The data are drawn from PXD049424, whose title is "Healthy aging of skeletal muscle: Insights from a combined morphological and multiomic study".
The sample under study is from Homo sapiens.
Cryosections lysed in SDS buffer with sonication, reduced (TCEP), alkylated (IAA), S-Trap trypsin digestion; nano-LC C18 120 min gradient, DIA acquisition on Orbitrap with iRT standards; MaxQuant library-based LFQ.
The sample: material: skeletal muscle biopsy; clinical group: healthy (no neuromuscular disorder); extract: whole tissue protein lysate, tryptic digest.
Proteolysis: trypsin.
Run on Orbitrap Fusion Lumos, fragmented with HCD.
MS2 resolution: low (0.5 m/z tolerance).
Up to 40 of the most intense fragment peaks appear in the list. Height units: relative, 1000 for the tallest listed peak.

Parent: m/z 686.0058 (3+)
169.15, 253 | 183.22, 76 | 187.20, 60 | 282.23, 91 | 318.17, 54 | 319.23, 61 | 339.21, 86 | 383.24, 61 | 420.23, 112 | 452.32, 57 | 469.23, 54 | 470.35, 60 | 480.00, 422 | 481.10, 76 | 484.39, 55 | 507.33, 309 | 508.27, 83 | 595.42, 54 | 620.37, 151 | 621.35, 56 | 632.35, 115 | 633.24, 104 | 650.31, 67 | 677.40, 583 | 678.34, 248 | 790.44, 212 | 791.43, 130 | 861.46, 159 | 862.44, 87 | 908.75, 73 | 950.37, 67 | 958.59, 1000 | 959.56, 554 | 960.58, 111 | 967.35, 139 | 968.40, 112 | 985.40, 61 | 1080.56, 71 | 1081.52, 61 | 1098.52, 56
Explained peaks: 319.23 [y_3 +SGR], 420.23 [y_4 +T], 507.33 [y_5 +S], 620.37 [y_6 +L], 677.40 [y_7 +G], 339.21 [y_7++], 790.44 [y_8 +L], 861.46 [y_9 +A], 958.59 [y_10 +P], 480.00 [y_10++], 187.20 [b_4++], 650.31 [b_6 +NY], 985.40 [b_9 +SFT], 1098.52 [b_10 +I], 469.23 [b_5-H2O], 632.35 [b_6-H2O], 967.35 [b_9-H2O], 1080.56 [b_10-H2O], 508.27 [y_5 13C], 621.35 [y_6 13C], 678.34 [y_7 13C], 791.43 [y_8 13C], 862.44 [y_9 13C], 959.56 [y_10 13C]
Candidates:
* EDAGNYSFTIPALGLSTSGR, probability 0.99
Elemental formula: C89H138N24O32
Theoretical neutral mass: 2054.9909 Da
Error: +2.3 ppm
Share of listed intensity explained: 78%
Cleavages seen: 11 of 19
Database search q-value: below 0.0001
From protein: Titin (TTN, Q8WZ42)
Residues: 2420-2439
Observed mass: 2054.996 Da